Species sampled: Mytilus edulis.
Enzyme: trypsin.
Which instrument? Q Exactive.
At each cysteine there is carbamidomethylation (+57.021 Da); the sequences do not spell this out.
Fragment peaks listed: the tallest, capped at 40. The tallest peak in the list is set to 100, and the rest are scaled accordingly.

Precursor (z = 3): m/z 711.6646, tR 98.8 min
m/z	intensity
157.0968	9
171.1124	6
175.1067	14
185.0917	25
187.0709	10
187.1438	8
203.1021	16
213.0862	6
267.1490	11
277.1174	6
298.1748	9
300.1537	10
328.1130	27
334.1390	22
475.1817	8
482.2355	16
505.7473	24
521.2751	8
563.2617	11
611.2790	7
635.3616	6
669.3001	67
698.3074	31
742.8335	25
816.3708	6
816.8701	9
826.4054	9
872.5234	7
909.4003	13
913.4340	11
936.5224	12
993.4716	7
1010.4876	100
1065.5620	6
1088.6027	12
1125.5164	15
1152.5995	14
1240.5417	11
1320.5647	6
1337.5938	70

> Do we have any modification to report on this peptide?
Modifications to report: none.

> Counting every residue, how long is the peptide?
It has 19 residues.

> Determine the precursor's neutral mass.
Take the m/z, subtract 1.00728, multiply what remains by 3, and you get 2131.972 Da.

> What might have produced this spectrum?
TTLGEFFPDDPSKSESYGR
Confidence: 99%
Close rivals: none in contention

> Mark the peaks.
y9 at 1010.4876; y12 at 1337.5938; y12^2+ at 669.3001; y6 at 698.3074; int. PDD at 328.1130; y13^2+ at 742.8335; b2-H2O at 185.0917; y9^2+ at 505.7473; int. GEF at 334.1390; b2 at 203.1021; y4 at 482.2355; y10 at 1125.5164; a2 at 175.1067; y16^2+ at 909.4003; y8 at 913.4340; y10^2+ at 563.2617; y11 at 1240.5417; int. GE at 187.0709; int. LGE at 300.1537; y7 at 826.4054; y14^2+ isotope at 816.8701; b3-H2O at 298.1748; int. FPDD at 475.1817; y5 at 611.2790; int. LG at 171.1124; y14^2+ at 816.3708; y12-NH3 at 1320.5647; int. PD at 213.0862; int. EF at 277.1174

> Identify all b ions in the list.
b2.

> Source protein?
Aldehyde dehydrogenase (MEDL_233, A0A8S3PSQ1), residues 305 to 323; number of other genes with the same peptide: 1.

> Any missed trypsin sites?
Number missed: 1, directly after K13.